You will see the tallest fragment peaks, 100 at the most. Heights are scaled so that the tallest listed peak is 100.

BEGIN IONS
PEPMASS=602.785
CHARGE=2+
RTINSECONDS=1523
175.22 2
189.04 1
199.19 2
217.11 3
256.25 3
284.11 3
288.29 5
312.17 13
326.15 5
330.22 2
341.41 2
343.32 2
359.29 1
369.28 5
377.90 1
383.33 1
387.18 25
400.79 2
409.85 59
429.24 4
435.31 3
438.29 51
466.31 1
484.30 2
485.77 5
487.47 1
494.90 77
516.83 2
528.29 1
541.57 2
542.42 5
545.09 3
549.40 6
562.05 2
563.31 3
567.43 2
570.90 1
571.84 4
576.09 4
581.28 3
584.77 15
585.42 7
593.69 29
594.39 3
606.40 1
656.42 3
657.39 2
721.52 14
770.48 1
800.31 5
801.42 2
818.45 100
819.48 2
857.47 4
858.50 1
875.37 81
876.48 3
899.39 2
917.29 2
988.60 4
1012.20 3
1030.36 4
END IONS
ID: DTLGPNGDM(+15.99)IR - 0.99
PTMs: oxidation on M9
Chemical formula: C48H81N15O19S
Intensity explained: 81%
Precursor neutral mass: 1203.555 Da
Order not shown by the fragments: D1-T2, N6-D8
Peak identities:
199.19 → b2-H2O+
217.11 → b2+
288.29 → y2+
312.17 → b3-H2O+
330.22 → b3+
369.28 → b4-H2O+
387.18 → b4+
409.85 → y7++
435.31 → y3+
438.29 → y8++
494.90 → y9++
581.28 → b6-NH3+
593.69 → prec-H2O++
721.52 → y6+
800.31 → y7-H2O+
818.45 → y7+
819.48 → y7+ 13C
857.47 → y8-H2O+
875.37 → y8+
876.48 → y8+ 13C
988.60 → y9+
1030.36 → b10+

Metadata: Organism of origin: Verticillium longisporum. Protease: trypsin. Note that the data were acquired on LTQ Orbitrap Velos with CID fragmentation. The fragment scans are low resolution (about ±0.5 m/z).